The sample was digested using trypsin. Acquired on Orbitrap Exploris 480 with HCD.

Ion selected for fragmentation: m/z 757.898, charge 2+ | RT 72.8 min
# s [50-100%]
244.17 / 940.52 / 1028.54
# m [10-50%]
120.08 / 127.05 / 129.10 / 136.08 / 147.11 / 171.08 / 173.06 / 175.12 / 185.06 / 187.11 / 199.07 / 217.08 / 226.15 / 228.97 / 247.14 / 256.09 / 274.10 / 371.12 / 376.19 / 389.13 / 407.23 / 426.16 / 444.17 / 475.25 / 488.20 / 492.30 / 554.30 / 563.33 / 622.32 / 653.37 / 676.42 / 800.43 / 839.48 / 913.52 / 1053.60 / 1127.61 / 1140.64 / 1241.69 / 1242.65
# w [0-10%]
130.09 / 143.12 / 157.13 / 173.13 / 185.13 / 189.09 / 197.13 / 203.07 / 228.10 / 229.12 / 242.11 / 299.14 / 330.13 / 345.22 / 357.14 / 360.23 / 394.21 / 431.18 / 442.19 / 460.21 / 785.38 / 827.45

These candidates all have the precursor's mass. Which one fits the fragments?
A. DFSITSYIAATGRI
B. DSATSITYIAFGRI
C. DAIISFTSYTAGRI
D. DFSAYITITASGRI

Candidate B: DSATSITYIAFGRI. Matched ions (b and y): 1 for A, 10 for B, 1 for C and 1 for D.

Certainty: confident
Fragment assignments:
y_3 +GRI 345.22
y_4 +F 492.30
y_5 +A 563.33
y_7 +YI 839.48
y_8 +T 940.52
y_9 +I 1053.60
y_10 +S 1140.64
y_11 +T 1241.69
b_2 +DS 203.07
b_3 +A 274.10
b_2-H2O 185.06
b_3-H2O 256.09
b_4-H2O 357.14
b_5-H2O 444.17
F immonium 120.08
Y immonium 136.08